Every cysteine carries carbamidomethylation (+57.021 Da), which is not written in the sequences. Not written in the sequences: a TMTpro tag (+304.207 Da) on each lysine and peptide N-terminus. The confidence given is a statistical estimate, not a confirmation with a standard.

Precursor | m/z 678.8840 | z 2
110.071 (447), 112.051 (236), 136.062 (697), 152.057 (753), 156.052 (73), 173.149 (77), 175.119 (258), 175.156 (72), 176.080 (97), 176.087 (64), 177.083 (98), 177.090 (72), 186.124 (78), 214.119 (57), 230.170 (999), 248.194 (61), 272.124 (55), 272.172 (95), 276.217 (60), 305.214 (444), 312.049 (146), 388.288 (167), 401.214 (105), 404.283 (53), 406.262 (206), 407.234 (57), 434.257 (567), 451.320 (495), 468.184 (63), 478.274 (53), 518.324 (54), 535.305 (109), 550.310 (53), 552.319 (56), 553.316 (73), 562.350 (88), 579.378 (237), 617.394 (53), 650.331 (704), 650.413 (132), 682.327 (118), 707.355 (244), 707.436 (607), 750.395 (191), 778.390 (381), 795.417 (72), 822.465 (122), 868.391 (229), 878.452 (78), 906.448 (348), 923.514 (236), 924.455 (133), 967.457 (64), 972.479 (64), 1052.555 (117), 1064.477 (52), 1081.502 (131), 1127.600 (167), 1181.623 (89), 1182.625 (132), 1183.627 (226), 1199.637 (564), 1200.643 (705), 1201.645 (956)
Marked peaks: 451.320 (y1 +K), 579.378 (y2 +Q), 650.413 (y3 +A), 707.436 (y4 +G), 822.465 (y5 +D), 923.514 (y6 +T), 434.257 (b1 +E), 535.305 (b2 +T), 650.331 (b3 +D), 707.355 (b4 +G), 778.390 (b5 +A), 906.448 (b6 +Q), 562.350 (y2-NH3), 406.262 (a1), 750.395 (a5), 878.452 (a6), 305.214 (whole tag)
Peptide call: ETDGAQK
Conf.: 99%
Formula: C45[13C]14H99N11[15N]4O20
Calculated mass: 1355.7542 Da
Precursor error: -0.5 ppm
Explained intensity: 36%
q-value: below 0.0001
From protein: Inhibitor of growth protein 1 (ING1, Q9UK53)
Protein's organism: Homo sapiens
Neutral mass: 1355.753 Da
Stretches of unproven order: none

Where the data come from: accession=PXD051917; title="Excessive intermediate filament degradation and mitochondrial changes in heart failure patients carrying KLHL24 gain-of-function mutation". Derived from Homo sapiens. Cardiomyocytes were lysed in SDS, reduced, alkylated, digested with trypsin, labelled with TMTpro, pooled and split into 20 high-pH fractions. FFPE heart tissue was digested label-free. Both were run on nanoLC C18 with Orbitrap Exploris 480 DDA. Proteins were subjected to digestion with trypsin. Setup: Orbitrap Exploris 480, HCD.